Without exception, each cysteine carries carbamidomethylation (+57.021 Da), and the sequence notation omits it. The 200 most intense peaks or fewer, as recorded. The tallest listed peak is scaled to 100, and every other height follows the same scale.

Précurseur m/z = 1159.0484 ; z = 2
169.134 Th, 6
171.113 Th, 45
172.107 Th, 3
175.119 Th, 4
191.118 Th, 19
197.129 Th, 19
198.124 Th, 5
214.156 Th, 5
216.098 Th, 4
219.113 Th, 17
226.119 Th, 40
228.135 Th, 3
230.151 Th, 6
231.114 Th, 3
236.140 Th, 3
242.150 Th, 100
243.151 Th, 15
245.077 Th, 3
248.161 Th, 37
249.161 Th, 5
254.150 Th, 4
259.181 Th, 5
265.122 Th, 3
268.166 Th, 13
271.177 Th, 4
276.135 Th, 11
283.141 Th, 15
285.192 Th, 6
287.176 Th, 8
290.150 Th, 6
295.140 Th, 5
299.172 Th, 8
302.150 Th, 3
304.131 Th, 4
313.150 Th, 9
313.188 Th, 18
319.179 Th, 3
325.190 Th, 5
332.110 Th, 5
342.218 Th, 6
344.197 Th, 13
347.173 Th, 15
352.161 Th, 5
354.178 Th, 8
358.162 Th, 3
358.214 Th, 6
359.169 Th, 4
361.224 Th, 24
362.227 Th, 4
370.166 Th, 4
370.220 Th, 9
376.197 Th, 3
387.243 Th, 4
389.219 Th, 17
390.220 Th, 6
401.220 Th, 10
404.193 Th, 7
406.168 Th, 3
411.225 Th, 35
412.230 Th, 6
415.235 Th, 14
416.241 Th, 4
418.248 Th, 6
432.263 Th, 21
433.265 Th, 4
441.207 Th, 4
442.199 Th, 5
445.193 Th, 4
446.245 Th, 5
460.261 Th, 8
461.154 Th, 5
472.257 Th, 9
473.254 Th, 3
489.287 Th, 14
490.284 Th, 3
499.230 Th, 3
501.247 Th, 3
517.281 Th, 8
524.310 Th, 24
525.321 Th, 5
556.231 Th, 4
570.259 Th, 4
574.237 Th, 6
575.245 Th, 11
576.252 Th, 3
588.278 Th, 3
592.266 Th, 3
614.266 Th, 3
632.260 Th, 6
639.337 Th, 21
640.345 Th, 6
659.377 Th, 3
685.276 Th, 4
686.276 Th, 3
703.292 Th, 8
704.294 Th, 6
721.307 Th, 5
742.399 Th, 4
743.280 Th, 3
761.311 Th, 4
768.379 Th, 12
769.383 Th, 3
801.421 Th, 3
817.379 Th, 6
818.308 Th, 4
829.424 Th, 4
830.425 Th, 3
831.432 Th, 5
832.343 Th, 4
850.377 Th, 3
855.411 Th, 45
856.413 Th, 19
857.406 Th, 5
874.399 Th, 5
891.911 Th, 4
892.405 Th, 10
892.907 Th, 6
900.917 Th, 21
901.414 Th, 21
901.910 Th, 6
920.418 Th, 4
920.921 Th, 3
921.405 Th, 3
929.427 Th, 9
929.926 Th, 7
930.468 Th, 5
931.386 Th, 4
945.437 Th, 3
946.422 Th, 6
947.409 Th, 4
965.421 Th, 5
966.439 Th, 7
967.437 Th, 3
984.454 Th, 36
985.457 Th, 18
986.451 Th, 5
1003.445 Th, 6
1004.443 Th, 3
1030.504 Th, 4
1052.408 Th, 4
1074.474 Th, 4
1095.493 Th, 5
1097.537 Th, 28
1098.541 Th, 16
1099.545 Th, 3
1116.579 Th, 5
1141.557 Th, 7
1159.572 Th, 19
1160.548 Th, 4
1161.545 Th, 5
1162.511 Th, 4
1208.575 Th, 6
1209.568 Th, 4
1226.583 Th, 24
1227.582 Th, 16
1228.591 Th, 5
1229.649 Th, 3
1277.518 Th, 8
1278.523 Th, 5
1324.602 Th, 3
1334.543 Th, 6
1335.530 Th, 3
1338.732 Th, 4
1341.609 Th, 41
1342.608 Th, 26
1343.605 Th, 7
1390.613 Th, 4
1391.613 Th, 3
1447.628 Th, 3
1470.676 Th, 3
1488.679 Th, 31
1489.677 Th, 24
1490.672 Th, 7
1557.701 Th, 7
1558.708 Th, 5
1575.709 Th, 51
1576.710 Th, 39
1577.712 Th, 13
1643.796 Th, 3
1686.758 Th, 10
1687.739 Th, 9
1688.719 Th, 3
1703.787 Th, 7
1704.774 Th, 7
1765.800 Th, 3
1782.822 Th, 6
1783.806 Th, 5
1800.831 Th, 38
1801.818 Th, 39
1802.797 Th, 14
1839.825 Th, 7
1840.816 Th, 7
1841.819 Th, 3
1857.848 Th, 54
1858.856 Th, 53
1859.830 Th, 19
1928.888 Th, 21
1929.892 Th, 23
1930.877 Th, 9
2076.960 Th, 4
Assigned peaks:
y2: 248.16
y3: 411.23
y4: 524.31
y5: 639.34
y6: 768.38
y7: 855.41
y8: 984.45
y9: 1097.54
y10: 1226.58
y11: 1341.61
y12: 1488.68
y13: 1575.71
y15: 1800.83
y15 2+: 900.92
y16: 1857.85
y16 2+: 929.43
y17: 1928.89
b2: 171.11
b3: 242.15
b4: 389.22
b5: 460.26
b6: 517.28
b9: 829.42
y2-H2O: 230.15
y8-H2O: 966.44
y10-H2O: 1208.58
y12-H2O: 1470.68
y13-H2O: 1557.70
y14-NH3: 1686.76
y15-H2O: 1782.82
y15-H2O 2+: 891.91
y15-NH3 2+: 892.41
y16-H2O: 1839.83
y16-H2O 2+: 920.42
a3: 214.16
a4: 361.22
a5: 432.26
a6: 489.29
AF-CO internal: 191.12
PQ-CO internal: 198.12
QS internal: 216.10
AF internal: 219.11
PQ internal: 226.12
DE internal: 245.08
FAG internal: 276.14
GPQ internal: 283.14
AFA internal: 290.15
PQS-H2O internal: 295.14
PQS internal: 313.15
SED internal: 332.11
AFAG internal: 347.17
AGPQ internal: 354.18
DEL internal: 358.16
SEDL internal: 445.19
ESED internal: 461.15
PQSFD internal: 575.25
PQSFDE internal: 704.29
b3 M+1: 243.15
y2 M+1: 249.16
a4 M+1: 362.23
b4 M+1: 390.22
y3 M+1: 412.23
a5 M+1: 433.27
PQSFD internal M+1: 576.25
y5 M+1: 640.35
y6 M+1: 769.38
b9 M+1: 830.43
y7 M+1: 856.41
y15-NH3 2+ M+1: 892.91
y15 2+ M+1: 901.41
y15 2+ M+2: 901.91
y16-H2O 2+ M+1: 920.92
y16 2+ M+1: 929.93
y8-H2O M+1: 967.44
y8 M+1: 985.46
y8 M+2: 986.45
y9 M+1: 1098.54
y9 M+2: 1099.55
y10-H2O M+1: 1209.57
y10 M+1: 1227.58
y10 M+2: 1228.59
y11 M+1: 1342.61
y11 M+2: 1343.61
y12 M+1: 1489.68
y12 M+2: 1490.67
y13-H2O M+1: 1558.71
y13 M+1: 1576.71
y13 M+2: 1577.71
y16-H2O M+1: 1840.82
y16-H2O M+2: 1841.82
y16 M+1: 1858.86
y17 M+1: 1929.89
Candidate: GLAFAGPQSFDELESEDLYTK (confident)
Theoretical neutral mass: 2316.0798 Da
Precursor error: +1.1 ppm
Explained intensity: 70%
Backbone bonds with an ion: 17 of 20
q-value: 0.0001
Measured neutral mass: 2316.082 Da

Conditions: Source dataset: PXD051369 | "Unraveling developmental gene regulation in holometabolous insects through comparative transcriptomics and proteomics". Origin (species): Bombyx mori. Digest: trypsin. Fragmentation by HCD; spectra measured on Orbitrap Exploris 480.